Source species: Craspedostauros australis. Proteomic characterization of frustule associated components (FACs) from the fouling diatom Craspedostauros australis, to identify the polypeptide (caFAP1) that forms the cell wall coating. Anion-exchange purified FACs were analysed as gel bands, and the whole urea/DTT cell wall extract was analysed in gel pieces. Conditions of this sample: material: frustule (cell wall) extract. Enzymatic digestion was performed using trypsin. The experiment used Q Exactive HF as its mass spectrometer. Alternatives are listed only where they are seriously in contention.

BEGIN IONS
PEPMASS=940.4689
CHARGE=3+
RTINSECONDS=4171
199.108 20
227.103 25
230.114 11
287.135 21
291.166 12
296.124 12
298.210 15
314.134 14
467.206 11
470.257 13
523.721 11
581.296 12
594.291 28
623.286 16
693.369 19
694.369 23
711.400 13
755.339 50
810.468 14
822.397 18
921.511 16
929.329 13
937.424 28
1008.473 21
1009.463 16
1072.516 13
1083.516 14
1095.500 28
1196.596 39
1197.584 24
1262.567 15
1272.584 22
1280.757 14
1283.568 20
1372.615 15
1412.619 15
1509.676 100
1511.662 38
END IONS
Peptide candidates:
#1 QLIDQIVEWALPESTSADEVSC[+57.0215]TVK selected as M+1 - 99%
Theoretical neutral mass: 2817.3742 Da; Share of listed intensity explained: 61%; Backbone bonds with an ion: 12 of 24
Labelled peaks: 1509.676 (y14), 755.339 (y14^2), 594.291 (y5), 1095.500 (y10), 937.424 (y8), 227.103 (PE internal), 694.369 (b6-NH3), 1008.473 (y9), 1283.568 (y12), 199.108 (PE-CO internal), 693.369 (y6), 822.397 (y7), 921.511 (b8-H2O), 1412.619 (y13), 810.468 (b7), 314.134 (PES internal), 470.257 (b4), 711.400 (b6), 581.296 (b5-NH3), 296.124 (PES-H2O internal)